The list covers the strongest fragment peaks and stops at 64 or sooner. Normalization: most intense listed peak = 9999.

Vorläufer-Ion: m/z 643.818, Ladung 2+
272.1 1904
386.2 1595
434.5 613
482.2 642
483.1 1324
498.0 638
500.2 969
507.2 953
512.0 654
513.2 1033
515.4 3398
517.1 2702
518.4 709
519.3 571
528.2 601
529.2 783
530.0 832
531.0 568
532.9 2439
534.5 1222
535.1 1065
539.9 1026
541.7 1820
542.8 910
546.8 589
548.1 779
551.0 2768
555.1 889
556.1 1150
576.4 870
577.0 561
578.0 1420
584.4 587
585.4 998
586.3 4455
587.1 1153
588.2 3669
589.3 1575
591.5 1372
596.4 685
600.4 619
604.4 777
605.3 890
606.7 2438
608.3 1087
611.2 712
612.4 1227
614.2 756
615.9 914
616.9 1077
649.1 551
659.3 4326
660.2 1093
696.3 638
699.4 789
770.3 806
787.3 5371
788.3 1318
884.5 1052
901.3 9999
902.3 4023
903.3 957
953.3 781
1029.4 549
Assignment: DAAKNQAAMNPR
Match probability: 99%
Chemical formula: C51H87N19O18S
Calculated mass: 1285.6197 Da
Bond coverage: 8 of 11
From protein: Ribosome-associated molecular chaperone sks2 (sks2, Q10284)
Residues: 55-66
Neutral mass: 1285.621 Da
Cleavage: one end was not made by the enzyme
Fragment ions: y8 (901.3); y7 (787.3); y11^2+ (586.3); y6 (659.3); y8 isotope (902.3); y5 (588.2); y9^2+ (515.4); y4 (517.1); y2 (272.1); y3 or b4 (386.2); y5 isotope (589.3); b5-NH3 (483.1); y7 isotope (788.3); y6 isotope (660.2); b5 (500.2); b8 (770.3); b7 (699.4); b6-NH3 (611.2); b5-H2O (482.2); y9 (1029.4)

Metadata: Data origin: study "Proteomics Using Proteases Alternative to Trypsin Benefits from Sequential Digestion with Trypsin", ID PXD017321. The biological material was derived from Schizosaccharomyces pombe OY26. Recorded for this sample: strain: oy26; material: whole cell lysate; extract: in-gel digest with AspN. Digested with Asp-N. Peptides were fragmented with CID and the spectra were recorded on LTQ Orbitrap Elite. The fragment scans are low resolution (about ±0.5 m/z).